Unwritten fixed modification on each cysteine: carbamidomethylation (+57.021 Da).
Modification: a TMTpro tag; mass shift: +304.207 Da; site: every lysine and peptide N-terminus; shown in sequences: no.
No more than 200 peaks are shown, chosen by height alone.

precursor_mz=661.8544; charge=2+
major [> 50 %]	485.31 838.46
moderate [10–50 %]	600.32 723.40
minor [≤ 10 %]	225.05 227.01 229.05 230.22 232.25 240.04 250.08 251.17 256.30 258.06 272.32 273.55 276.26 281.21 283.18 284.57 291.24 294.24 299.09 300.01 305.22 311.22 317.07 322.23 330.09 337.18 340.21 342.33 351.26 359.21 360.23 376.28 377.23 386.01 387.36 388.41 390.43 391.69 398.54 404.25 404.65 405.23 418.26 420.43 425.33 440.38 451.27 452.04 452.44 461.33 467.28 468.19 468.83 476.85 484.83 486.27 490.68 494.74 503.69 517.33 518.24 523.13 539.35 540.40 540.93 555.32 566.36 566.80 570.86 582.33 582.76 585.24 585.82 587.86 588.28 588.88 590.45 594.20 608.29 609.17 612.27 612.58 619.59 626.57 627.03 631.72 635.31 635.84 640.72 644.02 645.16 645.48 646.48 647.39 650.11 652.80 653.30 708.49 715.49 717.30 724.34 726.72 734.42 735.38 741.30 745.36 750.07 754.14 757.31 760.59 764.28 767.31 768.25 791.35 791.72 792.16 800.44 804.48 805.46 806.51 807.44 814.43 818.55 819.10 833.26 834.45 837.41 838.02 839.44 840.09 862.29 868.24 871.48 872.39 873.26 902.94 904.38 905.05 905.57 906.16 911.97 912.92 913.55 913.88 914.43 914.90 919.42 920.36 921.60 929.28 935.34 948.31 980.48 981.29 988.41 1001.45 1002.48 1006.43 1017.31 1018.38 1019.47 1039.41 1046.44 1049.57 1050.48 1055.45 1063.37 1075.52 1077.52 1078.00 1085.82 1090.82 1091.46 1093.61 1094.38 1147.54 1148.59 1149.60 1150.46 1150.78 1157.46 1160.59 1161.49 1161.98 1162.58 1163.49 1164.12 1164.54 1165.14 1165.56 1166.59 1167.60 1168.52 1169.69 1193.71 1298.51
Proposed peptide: VGFDDPAAAR
Conf.: 99%
Mods: only the fixed ones | Precursor error: -0.6 ppm | Bonds covered: 4 of 9 | Protein match: ABC transporter sugar-binding protein (KY5_2552, A0A291Q707) | Position in protein: 214-223 | Neutral mass: 1321.694 Da | Order not shown by the fragments: G2-D4, P6-A9
Fragment matches:
376.28	a1
404.25	b1
451.27	y9-H2O(2+)
468.19	y5-NH3
485.31	y5
486.27	y5 M+1
600.32	y6
652.80	precursor-H2O(2+)
723.40	b4
724.34	b4 M+1
838.46	b5
839.44	b5 M+1
919.42	y9
920.36	y9 M+1
1148.59	b9
1149.60	b9 M+1

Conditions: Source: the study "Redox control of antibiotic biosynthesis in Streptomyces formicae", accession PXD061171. Species of origin: Streptomyces formicae. The sample: material: whole-cell biomass; medium: SFM agar; time: 5 days growth. Enzymatic digestion was performed using trypsin. Instrument: Orbitrap Eclipse, CID. Fragments were measured at unit resolution, so match them within 0.5 m/z.